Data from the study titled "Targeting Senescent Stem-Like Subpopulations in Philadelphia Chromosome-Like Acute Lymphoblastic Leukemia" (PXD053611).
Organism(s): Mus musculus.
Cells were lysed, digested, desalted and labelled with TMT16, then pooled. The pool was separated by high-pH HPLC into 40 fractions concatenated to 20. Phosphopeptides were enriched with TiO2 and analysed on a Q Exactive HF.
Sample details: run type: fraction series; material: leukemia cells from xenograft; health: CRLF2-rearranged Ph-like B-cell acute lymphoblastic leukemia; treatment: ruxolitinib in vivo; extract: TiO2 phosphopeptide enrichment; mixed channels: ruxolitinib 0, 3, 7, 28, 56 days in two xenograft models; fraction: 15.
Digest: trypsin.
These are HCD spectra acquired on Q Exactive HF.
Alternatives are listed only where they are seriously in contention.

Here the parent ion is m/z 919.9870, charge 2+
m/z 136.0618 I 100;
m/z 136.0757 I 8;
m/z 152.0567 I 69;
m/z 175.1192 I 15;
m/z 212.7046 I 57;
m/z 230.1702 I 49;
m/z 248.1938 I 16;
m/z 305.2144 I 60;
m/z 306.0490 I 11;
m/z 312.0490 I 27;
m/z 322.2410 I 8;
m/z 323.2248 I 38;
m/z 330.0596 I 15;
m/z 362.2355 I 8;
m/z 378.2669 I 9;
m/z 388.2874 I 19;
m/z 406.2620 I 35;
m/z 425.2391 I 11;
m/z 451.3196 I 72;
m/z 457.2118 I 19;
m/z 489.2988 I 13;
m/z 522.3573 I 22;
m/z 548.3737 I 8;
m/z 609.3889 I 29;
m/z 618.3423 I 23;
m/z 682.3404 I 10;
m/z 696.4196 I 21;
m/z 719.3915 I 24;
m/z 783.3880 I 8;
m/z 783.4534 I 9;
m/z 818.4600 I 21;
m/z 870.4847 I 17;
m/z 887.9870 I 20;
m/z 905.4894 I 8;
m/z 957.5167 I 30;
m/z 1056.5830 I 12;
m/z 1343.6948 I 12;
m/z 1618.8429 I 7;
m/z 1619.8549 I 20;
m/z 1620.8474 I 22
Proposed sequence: (tmtpro)-TM(ox)ETVSSSSSAK(tmtpro) (confidence 99%)
Elemental formula: C63[13C]14H133N15[15N]4O29S
Share of listed intensity explained: 45%
Bond coverage: 10 of 11
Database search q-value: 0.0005
Assigned peaks:
m/z 136.0618 I 100 ion unassigned;
m/z 136.0757 I 8 ion unassigned;
m/z 152.0567 I 69 ion unassigned;
m/z 175.1192 I 15 ion unassigned;
m/z 212.7046 I 57 ion unassigned;
m/z 230.1702 I 49 ion unassigned;
m/z 248.1938 I 16 ion unassigned;
m/z 305.2144 I 60 ion whole tag;
m/z 306.0490 I 11 ion unassigned;
m/z 312.0490 I 27 ion unassigned;
m/z 322.2410 I 8 ion unassigned;
m/z 323.2248 I 38 ion unassigned;
m/z 330.0596 I 15 ion unassigned;
m/z 362.2355 I 8 ion unassigned;
m/z 378.2669 I 9 ion a1;
m/z 388.2874 I 19 ion unassigned;
m/z 406.2620 I 35 ion b1;
m/z 425.2391 I 11 ion unassigned;
m/z 451.3196 I 72 ion y1;
m/z 457.2118 I 19 ion unassigned;
m/z 489.2988 I 13 ion b2-CH4SO;
m/z 522.3573 I 22 ion y2;
m/z 548.3737 I 8 ion unassigned;
m/z 609.3889 I 29 ion y3;
m/z 618.3423 I 23 ion b3-CH4SO;
m/z 682.3404 I 10 ion b3;
m/z 696.4196 I 21 ion y4;
m/z 719.3915 I 24 ion b4-CH4SO;
m/z 783.3880 I 8 ion b4;
m/z 783.4534 I 9 ion y5;
m/z 818.4600 I 21 ion b5-CH4SO;
m/z 870.4847 I 17 ion y6;
m/z 887.9870 I 20 ion precursor-CH4SO++;
m/z 905.4894 I 8 ion b6-CH4SO;
m/z 957.5167 I 30 ion y7;
m/z 1056.5830 I 12 ion y8;
m/z 1343.6948 I 12 ion unassigned;
m/z 1618.8429 I 7 ion unassigned;
m/z 1619.8549 I 20 ion unassigned;
m/z 1620.8474 I 22 ion unassigned